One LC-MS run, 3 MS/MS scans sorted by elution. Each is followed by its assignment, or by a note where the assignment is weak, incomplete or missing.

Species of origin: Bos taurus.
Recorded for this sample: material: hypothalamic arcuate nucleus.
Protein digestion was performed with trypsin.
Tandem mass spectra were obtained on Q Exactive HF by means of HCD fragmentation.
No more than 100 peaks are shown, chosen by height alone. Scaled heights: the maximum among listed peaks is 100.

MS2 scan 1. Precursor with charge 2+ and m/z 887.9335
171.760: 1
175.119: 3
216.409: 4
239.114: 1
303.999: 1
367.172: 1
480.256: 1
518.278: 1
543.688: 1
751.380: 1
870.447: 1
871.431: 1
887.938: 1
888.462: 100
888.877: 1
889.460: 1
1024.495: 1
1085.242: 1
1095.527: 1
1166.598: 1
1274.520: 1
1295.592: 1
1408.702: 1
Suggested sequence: THQIEAAPTSSSVDGFK (good)
Modified residues: none | Elemental formula: C76H119N21O28 | Precursor mass error: -0.5 ppm | Bond coverage: 5 of 16 | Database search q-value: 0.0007
Annotated peaks: 239.114 [b2+] | 367.172 [b3+] | 480.256 [b4+] | 751.380 [b7+] | 887.938 [p++] | 1024.495 [y10+] | 1095.527 [y11+] | 1295.592 [y13+] | 1408.702 [y14+]

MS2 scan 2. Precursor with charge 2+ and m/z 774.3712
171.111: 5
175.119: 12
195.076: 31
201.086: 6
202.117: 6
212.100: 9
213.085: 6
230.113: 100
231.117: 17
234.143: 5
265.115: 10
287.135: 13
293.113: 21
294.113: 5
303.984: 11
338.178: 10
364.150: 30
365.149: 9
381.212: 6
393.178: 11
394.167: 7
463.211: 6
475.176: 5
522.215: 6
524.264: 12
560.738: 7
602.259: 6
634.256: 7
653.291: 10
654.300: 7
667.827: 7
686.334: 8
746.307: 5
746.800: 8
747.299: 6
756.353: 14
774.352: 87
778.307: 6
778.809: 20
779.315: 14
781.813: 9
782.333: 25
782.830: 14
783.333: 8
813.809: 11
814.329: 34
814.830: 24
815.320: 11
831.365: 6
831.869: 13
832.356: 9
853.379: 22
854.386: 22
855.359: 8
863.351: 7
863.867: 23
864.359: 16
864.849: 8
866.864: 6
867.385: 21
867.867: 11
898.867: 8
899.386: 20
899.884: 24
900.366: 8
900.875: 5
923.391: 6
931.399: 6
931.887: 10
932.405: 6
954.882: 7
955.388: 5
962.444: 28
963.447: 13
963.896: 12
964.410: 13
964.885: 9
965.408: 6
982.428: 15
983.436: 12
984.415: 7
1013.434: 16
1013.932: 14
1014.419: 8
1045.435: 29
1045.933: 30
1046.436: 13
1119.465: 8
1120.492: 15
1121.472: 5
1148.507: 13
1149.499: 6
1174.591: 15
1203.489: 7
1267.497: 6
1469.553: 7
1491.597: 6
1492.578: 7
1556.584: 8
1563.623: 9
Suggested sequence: TGQIWPSDGDSLSGK (tentative); alternatively TQGIWPSDGDSLSGK (speculative)
Annotated peaks, taking the likeliest candidate: 287.135 [b3+] | 686.334 [y13-H2O++] | 867.385 [b8-H2O+] | 962.444 [y10+] | 963.447 [y10+ 13C] | 1148.507 [y11+]

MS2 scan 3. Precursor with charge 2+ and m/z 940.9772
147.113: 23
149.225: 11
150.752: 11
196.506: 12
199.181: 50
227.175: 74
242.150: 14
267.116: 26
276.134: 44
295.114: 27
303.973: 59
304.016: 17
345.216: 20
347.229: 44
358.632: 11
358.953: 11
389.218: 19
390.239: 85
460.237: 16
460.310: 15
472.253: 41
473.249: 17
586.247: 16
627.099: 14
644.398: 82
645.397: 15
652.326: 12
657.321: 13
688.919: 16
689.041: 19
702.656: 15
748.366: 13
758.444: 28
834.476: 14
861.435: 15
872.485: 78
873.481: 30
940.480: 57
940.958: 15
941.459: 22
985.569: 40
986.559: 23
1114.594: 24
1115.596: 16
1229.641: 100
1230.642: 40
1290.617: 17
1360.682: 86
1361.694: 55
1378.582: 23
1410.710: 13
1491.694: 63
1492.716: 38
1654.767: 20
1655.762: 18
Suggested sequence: ILYMMDEINNPSLTVK (firm)
Modified residues: none | Elemental formula: C83H137N19O26S2 | Precursor mass error: -1.3 ppm | Bond coverage: 12 of 15 | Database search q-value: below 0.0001
Annotated peaks: 147.113 [y1+] | 199.181 [a2+] | 227.175 [b2+] | 267.116 [internal YM-CO] | 295.114 [internal YM] | 347.229 [y3+] | 390.239 [b3+] | 460.310 [y4+] | 644.398 [y6+] | 645.397 [y6+ 13C] | 652.326 [b5+] | 758.444 [y7+] | 872.485 [y8+] | 873.481 [y8+ 13C] | 985.569 [y9+] | 1114.594 [y10+] | 1115.596 [y10+ 13C] | 1229.641 [y11+] | 1230.642 [y11+ 13C] | 1360.682 [y12+] | 1361.694 [y12+ 13C] | 1491.694 [y13+] | 1654.767 [y14+] | 1655.762 [y14+ 13C]